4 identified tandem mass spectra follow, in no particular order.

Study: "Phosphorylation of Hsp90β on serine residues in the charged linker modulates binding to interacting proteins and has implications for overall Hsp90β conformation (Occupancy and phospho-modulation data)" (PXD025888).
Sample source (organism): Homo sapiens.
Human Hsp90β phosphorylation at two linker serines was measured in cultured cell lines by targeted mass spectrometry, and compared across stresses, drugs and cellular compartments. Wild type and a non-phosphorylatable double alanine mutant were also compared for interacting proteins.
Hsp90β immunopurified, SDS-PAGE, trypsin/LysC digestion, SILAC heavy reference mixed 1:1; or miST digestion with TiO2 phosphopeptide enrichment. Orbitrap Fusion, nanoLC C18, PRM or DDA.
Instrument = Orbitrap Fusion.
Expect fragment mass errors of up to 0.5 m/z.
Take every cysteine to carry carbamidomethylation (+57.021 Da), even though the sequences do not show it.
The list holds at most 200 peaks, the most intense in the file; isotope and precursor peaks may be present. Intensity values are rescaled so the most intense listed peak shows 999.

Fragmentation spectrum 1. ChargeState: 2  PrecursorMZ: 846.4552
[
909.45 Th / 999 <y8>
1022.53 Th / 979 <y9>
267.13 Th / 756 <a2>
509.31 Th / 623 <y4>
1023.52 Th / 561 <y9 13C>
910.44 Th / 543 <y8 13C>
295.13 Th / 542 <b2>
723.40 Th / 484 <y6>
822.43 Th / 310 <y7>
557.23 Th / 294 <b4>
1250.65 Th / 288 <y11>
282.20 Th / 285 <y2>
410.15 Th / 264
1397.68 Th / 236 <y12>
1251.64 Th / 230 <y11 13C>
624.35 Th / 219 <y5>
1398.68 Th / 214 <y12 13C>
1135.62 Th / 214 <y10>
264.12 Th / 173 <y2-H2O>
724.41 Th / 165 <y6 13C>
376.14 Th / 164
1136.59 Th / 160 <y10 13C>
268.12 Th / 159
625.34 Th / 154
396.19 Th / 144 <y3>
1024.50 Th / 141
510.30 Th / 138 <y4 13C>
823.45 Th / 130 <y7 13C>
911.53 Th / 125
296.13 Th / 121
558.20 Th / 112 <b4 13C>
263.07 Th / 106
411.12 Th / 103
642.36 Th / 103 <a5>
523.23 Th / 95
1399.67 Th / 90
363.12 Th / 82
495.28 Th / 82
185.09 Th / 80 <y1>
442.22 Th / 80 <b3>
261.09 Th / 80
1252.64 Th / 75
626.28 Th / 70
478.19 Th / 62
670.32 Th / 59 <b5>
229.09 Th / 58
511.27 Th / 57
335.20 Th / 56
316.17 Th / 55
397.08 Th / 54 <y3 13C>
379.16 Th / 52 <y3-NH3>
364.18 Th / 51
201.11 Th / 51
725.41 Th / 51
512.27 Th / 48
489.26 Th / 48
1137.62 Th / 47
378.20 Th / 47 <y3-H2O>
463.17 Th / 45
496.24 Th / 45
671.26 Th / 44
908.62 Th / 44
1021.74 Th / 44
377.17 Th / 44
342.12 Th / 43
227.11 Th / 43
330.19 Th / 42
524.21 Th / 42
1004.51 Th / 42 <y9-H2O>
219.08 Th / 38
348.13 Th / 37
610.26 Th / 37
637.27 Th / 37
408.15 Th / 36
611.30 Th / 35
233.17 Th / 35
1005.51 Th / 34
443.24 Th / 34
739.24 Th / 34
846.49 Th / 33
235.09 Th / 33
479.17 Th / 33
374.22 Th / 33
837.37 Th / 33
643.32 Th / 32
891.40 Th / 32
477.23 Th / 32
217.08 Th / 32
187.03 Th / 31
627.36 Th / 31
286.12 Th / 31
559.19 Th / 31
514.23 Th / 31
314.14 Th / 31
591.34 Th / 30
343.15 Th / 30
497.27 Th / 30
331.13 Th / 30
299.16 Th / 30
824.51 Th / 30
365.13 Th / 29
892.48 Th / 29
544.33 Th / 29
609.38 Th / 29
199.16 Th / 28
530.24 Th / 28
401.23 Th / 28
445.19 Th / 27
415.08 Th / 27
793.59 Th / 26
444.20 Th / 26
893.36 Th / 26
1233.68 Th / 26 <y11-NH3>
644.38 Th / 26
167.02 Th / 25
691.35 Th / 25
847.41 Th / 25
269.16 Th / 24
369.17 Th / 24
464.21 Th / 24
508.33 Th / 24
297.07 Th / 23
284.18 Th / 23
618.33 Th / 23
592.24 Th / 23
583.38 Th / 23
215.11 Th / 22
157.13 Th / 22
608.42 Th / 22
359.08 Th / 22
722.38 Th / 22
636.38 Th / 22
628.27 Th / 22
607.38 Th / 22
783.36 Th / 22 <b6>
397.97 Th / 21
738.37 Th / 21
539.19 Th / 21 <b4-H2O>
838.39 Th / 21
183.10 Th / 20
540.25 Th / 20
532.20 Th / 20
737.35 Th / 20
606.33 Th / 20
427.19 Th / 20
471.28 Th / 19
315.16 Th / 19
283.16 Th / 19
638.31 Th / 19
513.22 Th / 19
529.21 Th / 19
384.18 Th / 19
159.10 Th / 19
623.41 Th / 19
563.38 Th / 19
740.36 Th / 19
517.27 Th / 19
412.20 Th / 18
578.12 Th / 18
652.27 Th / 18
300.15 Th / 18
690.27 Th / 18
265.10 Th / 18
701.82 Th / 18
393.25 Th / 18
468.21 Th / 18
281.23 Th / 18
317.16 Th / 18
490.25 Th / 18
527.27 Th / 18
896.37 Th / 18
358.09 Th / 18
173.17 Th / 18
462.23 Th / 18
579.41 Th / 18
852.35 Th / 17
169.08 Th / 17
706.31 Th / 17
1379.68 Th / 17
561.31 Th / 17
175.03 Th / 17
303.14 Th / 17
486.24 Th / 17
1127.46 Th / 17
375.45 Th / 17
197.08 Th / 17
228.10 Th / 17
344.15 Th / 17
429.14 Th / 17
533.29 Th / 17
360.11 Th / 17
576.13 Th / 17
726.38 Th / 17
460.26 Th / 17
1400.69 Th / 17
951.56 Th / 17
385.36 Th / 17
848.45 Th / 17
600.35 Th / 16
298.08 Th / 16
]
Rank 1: FFFDILSVVDLNPR[Label:13C(6)15N(4)], confident
Theoretical neutral mass: 1690.8958 Da
Mass error: +0.0 ppm
Bond coverage: 12 of 13
Source protein: Exportin-T (XPOT, O43592)
Order not shown by the fragments: none

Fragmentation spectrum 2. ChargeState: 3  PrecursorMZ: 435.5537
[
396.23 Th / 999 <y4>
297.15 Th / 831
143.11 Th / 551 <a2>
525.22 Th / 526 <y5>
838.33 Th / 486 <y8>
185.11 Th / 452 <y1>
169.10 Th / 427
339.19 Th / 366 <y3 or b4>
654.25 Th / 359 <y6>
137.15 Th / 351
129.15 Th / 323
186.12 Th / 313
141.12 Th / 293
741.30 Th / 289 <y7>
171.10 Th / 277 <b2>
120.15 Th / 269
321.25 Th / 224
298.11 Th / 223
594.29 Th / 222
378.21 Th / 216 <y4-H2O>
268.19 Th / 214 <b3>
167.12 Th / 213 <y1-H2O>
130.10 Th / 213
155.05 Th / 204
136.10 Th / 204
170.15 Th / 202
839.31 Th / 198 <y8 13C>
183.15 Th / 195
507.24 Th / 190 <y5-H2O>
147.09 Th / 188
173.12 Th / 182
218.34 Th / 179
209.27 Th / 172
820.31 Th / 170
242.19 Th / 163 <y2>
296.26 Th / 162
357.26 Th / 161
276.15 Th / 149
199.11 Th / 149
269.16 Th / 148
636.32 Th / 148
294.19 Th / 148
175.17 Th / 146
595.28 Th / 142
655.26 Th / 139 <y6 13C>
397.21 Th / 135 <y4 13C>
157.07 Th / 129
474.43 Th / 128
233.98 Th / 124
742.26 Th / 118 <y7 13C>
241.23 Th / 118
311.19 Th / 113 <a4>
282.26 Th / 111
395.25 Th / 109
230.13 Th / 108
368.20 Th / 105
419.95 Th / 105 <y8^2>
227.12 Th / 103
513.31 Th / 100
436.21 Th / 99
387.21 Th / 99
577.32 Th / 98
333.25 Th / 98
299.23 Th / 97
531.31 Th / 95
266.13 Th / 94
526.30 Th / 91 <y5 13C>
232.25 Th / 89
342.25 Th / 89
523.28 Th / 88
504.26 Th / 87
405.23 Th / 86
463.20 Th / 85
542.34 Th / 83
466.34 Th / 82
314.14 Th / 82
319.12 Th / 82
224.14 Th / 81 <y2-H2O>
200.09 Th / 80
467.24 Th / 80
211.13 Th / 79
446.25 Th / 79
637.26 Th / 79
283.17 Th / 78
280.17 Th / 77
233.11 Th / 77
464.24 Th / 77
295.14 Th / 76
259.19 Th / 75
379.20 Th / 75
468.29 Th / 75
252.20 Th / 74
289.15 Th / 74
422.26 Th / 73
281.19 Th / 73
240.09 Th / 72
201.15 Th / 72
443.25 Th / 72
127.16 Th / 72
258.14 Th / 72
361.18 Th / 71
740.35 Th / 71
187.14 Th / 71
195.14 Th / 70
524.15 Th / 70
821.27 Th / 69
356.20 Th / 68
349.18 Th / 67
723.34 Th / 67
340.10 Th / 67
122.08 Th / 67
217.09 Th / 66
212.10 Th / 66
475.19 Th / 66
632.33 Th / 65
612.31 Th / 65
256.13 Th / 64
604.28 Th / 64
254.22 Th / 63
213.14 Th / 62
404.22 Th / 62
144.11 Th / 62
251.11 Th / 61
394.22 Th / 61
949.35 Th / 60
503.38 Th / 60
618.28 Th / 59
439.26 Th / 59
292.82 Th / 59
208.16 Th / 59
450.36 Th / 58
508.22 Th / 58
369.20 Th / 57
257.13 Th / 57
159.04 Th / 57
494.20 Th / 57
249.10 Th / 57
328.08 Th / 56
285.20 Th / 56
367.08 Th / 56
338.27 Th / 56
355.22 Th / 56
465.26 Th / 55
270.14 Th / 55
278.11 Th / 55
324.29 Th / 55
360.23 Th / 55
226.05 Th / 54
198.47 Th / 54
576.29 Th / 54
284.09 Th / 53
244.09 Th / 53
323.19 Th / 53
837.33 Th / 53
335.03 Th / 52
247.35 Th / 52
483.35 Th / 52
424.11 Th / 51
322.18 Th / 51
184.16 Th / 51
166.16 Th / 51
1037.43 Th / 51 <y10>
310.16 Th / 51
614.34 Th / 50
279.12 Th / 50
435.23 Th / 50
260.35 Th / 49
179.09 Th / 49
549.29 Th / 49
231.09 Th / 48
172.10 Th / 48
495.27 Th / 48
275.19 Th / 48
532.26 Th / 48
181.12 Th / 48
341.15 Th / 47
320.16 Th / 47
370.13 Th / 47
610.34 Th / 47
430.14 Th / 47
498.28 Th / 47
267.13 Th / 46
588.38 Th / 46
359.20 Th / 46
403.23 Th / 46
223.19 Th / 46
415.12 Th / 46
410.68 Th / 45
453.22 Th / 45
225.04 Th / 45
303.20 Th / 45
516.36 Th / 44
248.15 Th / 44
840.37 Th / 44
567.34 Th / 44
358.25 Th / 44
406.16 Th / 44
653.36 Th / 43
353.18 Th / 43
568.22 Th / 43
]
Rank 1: VAPAQPSEEGPGR[Label:13C(6)15N(4)], confident
Theoretical neutral mass: 1303.6396 Da
Mass error: -0.3 ppm
Bond coverage: 9 of 12
Source protein: Eukaryotic translation initiation factor 4B (EIF4B, P23588)
Order not shown by the fragments: V1-A2, A4-Q5, G10-P11

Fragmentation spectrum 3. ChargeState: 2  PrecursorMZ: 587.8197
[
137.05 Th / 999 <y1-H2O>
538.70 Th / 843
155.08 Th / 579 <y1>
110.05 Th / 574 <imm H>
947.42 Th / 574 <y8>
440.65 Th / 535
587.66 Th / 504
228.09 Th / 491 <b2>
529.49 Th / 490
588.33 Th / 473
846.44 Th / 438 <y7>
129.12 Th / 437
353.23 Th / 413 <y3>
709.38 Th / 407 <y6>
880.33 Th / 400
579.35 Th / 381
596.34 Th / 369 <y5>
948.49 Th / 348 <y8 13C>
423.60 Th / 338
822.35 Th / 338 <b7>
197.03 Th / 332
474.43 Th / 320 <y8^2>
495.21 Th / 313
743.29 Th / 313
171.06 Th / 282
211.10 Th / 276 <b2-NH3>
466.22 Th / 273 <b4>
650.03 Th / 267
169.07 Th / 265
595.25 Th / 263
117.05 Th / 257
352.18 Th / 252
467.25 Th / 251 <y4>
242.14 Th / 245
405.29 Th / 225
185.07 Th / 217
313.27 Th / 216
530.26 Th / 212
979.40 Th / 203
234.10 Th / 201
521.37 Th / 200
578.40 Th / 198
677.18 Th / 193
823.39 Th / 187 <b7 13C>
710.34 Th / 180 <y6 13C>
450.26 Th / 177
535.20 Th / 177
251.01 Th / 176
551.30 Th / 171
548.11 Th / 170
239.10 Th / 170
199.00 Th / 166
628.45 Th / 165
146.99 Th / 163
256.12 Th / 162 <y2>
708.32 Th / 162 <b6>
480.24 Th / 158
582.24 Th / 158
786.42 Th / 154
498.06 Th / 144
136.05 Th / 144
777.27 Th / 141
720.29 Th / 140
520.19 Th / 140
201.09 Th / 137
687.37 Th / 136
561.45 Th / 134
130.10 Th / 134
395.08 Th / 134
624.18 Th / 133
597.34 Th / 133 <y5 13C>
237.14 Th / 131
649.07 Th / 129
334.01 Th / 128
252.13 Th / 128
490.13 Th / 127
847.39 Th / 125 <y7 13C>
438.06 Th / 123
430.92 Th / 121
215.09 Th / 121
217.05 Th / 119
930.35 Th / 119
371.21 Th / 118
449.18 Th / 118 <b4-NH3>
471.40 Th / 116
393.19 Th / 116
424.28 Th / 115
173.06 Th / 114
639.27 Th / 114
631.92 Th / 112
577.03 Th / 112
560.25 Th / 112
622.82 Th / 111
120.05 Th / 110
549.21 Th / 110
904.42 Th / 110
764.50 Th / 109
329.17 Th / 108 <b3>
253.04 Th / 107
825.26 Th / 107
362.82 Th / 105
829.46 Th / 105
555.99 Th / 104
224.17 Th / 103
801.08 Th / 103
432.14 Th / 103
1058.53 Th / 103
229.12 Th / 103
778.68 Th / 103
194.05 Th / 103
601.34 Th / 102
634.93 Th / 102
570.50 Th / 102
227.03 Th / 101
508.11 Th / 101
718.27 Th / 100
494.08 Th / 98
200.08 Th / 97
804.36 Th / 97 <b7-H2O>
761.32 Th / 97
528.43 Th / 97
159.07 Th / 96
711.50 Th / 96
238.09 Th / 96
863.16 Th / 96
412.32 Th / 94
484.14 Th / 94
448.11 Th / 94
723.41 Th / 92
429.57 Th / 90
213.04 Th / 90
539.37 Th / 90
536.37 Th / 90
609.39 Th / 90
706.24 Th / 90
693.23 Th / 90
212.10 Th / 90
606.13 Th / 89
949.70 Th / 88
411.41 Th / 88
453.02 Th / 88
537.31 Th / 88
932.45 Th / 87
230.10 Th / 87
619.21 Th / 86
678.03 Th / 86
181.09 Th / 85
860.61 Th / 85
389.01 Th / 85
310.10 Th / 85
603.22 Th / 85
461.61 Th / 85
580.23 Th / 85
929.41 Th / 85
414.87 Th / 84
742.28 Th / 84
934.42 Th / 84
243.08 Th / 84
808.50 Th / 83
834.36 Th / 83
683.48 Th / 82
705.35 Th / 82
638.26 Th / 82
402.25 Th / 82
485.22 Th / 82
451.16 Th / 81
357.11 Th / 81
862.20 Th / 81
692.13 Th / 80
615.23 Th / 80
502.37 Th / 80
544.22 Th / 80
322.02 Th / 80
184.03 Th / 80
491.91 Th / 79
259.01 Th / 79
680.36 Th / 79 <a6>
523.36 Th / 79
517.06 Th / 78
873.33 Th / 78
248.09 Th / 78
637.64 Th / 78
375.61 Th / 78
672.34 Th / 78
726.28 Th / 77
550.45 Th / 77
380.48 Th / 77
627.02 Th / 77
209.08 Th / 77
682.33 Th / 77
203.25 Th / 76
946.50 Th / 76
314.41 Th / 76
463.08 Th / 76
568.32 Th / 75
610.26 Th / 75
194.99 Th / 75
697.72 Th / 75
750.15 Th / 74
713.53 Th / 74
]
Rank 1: VQTHLENPTK[Label:13C(6)15N(2)], confident
Theoretical neutral mass: 1173.6233 Da
Mass error: +1.3 ppm
Bond coverage: 8 of 9
Source protein: Microphthalmia-associated transcription factor (MITF, O75030)
Order not shown by the fragments: V1-Q2

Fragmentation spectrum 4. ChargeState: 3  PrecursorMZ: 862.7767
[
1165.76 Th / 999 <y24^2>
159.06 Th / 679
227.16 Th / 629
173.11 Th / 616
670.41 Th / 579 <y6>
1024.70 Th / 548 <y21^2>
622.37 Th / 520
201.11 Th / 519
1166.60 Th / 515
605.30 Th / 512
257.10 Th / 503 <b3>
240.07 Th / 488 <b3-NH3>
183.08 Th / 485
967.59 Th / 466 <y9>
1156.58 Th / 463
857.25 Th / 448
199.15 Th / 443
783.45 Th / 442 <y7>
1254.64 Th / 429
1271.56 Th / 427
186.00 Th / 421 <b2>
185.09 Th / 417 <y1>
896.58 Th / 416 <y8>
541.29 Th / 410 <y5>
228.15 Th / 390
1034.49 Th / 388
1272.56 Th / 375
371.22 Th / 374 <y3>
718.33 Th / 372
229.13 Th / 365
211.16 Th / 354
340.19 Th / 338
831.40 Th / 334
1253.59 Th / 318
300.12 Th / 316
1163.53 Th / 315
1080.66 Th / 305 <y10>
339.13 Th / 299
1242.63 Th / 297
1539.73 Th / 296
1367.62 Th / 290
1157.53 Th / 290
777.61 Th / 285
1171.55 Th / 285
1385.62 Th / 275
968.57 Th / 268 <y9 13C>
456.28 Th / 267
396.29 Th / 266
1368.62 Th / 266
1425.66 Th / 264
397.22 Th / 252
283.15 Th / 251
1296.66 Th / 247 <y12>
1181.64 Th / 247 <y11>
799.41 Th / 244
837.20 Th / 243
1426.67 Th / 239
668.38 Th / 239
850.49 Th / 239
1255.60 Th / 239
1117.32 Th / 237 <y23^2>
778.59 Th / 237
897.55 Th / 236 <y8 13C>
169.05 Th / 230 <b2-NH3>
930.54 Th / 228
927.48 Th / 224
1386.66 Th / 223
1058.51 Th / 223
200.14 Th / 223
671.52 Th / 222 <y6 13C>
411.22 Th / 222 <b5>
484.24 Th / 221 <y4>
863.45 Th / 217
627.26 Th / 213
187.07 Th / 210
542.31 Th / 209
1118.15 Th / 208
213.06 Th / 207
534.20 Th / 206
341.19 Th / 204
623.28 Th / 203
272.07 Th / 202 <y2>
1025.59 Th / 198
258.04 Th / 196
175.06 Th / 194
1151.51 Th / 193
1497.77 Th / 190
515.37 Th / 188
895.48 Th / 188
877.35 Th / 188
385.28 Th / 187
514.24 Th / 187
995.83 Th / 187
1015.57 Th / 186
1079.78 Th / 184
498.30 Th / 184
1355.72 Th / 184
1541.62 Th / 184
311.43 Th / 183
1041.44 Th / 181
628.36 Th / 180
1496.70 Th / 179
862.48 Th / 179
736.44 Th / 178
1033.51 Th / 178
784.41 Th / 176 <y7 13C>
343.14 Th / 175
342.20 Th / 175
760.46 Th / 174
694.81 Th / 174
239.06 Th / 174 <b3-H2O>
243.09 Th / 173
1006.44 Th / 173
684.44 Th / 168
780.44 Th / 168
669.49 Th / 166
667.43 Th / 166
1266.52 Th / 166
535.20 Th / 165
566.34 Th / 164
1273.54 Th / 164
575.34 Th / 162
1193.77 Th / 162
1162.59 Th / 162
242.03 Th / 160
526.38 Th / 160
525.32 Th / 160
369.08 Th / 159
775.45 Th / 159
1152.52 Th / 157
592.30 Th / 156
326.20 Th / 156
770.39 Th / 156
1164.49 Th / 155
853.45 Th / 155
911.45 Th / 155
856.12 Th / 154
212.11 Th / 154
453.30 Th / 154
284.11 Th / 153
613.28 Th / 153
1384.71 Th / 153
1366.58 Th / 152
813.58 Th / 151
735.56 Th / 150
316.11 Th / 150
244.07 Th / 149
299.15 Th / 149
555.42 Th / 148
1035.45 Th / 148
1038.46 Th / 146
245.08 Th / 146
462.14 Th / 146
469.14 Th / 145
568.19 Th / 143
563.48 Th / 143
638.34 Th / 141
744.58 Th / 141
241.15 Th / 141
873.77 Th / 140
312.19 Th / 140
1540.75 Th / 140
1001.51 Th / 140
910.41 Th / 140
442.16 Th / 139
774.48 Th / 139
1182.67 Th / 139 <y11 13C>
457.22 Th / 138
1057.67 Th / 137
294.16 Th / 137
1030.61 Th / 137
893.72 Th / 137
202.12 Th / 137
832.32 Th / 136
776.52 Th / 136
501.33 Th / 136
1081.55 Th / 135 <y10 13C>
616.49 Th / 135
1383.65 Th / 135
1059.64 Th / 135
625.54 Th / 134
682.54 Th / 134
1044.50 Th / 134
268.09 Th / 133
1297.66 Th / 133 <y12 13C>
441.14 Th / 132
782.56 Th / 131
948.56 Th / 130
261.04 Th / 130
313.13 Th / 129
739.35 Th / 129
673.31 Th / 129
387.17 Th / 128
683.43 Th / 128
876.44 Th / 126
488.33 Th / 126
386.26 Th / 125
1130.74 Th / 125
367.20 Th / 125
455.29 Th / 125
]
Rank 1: QGAPGQGGGGGLSHEDTLALLEGLVSR[Label:13C(6)15N(4)], confident
Theoretical neutral mass: 2585.3073 Da
Mass error: +0.4 ppm
Bond coverage: 17 of 26
Source protein: SUN domain-containing protein 2 (SUN2, Q9UH99)
Order not shown by the fragments: Q1-G2, G7-E15